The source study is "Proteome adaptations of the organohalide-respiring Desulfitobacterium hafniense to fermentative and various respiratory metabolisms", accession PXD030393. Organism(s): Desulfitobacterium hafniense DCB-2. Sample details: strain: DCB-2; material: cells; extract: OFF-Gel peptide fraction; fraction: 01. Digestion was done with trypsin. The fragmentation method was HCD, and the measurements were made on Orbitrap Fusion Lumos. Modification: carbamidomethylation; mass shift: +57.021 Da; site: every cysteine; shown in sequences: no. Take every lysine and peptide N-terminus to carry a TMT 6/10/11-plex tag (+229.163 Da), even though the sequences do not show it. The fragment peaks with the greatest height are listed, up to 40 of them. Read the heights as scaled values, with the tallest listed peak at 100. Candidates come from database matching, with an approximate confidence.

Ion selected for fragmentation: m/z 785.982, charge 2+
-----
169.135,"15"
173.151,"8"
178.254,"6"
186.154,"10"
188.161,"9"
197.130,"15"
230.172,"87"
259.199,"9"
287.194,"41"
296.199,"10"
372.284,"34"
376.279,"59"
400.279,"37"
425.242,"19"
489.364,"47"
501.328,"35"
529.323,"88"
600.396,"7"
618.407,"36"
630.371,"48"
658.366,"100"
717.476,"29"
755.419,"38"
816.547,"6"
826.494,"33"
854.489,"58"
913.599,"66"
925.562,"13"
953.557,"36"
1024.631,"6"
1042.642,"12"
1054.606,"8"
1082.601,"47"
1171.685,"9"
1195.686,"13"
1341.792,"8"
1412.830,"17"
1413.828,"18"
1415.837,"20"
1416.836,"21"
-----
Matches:
1. GLEEPVVEIK 99%
Mods: only the fixed ones
Elemental formula: C66[13C]8H125N13[15N]2O21
Intensity explained: 90%
Bonds covered: 9 of 9
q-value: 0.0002
Protein match: Signal transduction histidine kinase regulating citrate/malate metabolism (Dhaf_4335, B8FUS0)
Position in protein: 145-154
Neutral mass: 1569.949 Da
Order taken from the database: none
Explained peaks: 169.135 (PV-CO internal); 197.130 (PV internal); 230.172 (cleaved tag); 259.199 (a1); 287.194 (b1); 296.199 (PVV internal); 372.284 (a2); 376.279 (y1); 400.279 (b2); 425.242 (EPVV internal); 489.364 (y2); 501.328 (a3); 529.323 (b3); 600.396 (y3-H2O); 618.407 (y3); 630.371 (a4); 658.366 (b4); 717.476 (y4); 755.419 (b5); 816.547 (y5); 826.494 (a6); 854.489 (b6); 913.599 (y6); 925.562 (a7); 953.557 (b7); 1024.631 (y7-H2O); 1042.642 (y7); 1054.606 (a8); 1082.601 (b8); 1171.685 (y8); 1195.686 (b9)